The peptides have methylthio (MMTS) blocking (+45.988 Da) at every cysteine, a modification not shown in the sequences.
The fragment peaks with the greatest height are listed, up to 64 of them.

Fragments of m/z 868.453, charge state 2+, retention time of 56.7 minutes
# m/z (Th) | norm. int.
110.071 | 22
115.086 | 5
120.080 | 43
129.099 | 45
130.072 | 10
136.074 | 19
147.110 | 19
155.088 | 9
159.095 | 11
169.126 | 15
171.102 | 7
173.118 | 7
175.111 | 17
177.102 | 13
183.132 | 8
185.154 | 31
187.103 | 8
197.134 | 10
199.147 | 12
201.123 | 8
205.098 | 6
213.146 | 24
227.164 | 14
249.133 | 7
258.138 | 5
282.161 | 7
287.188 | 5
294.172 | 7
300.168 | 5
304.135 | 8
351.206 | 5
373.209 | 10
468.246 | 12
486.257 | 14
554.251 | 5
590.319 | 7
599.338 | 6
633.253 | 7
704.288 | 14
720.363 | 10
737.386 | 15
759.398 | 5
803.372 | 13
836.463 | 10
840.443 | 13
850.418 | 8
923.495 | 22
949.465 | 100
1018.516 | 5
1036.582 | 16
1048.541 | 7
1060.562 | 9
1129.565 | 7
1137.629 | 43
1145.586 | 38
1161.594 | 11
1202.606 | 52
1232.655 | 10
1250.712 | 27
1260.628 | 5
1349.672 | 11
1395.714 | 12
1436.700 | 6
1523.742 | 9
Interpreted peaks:
mz,ion
949.465,y9
1202.606,y12
120.080,imm F
1145.586,y11
147.110,y1
737.386,y7
486.257,y5-NH3
1349.672,y13
720.363,y7-NH3
1523.742,y15
1048.541,y10
633.253,int PDFSGE
590.319,y6
1436.700,y14
351.206,int GPVP
Best candidate: VLSSFGPVPDFSGEAVK
Match confidence: 0.99
Lower-ranked matches: n/a
Modified residues: none | Molecular formula: C80H122N18O25 | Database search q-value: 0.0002 | Observed mass: 1734.891 Da | Order taken from the database: V1-L2, P9-D10, S12-V16

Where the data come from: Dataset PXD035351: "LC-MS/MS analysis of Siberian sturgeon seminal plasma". This sample is of Acipenser baerii origin. Recorded for this sample: material: seminal plasma; treatment: LH-RH injection. Enzyme used for proteolysis: trypsin. Measurements were performed with Orbitrap Exploris 480 as the instrument.